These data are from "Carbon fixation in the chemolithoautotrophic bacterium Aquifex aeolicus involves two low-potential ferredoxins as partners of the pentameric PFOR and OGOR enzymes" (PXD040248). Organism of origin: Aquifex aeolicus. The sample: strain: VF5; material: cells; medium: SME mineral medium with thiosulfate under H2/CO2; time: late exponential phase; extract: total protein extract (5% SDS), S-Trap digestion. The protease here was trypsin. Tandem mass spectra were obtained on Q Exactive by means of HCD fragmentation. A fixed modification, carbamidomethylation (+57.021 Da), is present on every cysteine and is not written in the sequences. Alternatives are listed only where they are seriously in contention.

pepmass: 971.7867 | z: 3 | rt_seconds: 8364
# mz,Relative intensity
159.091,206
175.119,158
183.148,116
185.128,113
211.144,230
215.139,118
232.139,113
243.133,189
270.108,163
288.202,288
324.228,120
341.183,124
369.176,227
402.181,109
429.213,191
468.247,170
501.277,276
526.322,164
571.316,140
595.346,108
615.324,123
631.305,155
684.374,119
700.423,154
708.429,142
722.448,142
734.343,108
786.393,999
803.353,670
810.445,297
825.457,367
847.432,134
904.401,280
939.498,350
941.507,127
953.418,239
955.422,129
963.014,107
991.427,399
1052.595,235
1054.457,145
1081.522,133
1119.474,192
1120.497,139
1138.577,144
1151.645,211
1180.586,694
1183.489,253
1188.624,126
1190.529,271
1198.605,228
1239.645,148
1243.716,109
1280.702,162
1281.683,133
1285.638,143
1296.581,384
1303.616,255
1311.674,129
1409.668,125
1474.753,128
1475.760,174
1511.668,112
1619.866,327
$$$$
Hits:
- IEWLAAYEEENYVIAQSTPTDEEGR - confident
Mods: none | Formula: C128H189N31O47 | Bond coverage: 12 of 24 | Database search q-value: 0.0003 | Protein match: DNA-directed RNA polymerase subunit beta (rpoB, O67762) | Neutral mass: 2912.338 Da | Order not shown by the fragments: I1-E2, L4-A6, E8-Y12, A15-Q16, P19-E23
Interpreted peaks: 175.119 y1; 232.139 y2; 803.353 y7; 402.181 y7++; 904.401 y8; 991.427 y9; 1190.529 y11; 1303.616 y12; 243.133 b2; 429.213 b3; 684.374 b6; 847.432 b7; 1511.668 b12; 215.139 a2; 159.091 immonium W